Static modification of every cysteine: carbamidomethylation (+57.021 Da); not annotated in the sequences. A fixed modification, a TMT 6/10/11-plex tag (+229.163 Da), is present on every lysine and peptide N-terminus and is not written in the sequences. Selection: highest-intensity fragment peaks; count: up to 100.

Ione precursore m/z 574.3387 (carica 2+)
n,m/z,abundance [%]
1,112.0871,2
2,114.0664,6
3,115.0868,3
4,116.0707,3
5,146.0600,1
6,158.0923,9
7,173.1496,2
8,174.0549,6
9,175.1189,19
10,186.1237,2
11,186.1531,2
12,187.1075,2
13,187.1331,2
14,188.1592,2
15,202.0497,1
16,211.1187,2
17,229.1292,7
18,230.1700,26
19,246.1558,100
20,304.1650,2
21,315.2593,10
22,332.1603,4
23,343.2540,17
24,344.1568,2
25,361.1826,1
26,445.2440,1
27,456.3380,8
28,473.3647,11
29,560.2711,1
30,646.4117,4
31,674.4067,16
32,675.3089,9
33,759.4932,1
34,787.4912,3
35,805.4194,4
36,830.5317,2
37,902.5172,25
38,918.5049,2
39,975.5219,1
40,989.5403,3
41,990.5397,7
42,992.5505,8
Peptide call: ILW(+31.99)IDAR, fairly high, 90%
Modifications: dioxidation on W3; Elemental formula: C50[13C]4H87N12[15N]O14; Monoisotopic mass: 1146.6600 Da; Bond coverage: 6 of 6; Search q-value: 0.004; Observed mass: 1146.663 Da; Order not fixed by the main ion series: none
Peak assignments: y2 (246.16) | tag ion (230.17) | b5 (902.52) | y1 (175.12) | b1 (343.25) | b3 (674.41) | a1 (315.26) | y5-NH3 (675.31) | y1-NH3 (158.09) | b2 (456.34) | y2-NH3 (229.13) | y6 (805.42) | LW(+31.99) internal (332.16) | a3 (646.41) | b4 (787.49) | imm(R-NH3) (112.09) | y3-NH3 (344.16) | LW(+31.99)-CO internal (304.17) | a4 (759.49) | LW(+31.99)I internal (445.24) | y3 (361.18) | LW(+31.99)ID internal (560.27)

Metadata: Organism(s): Rattus norvegicus. Thermal proteome profiling is applied to tissues from animals dosed with the histone deacetylase inhibitor panobinostat, and to whole blood, to map proteome-wide thermal stability and organ-specific target and off-target engagement. Samples heated across a temperature range are multiplexed with TMT10 labels, so each run holds several temperature points. Protease for the digest: trypsin. MS/MS on Q Exactive, fragmentation by HCD.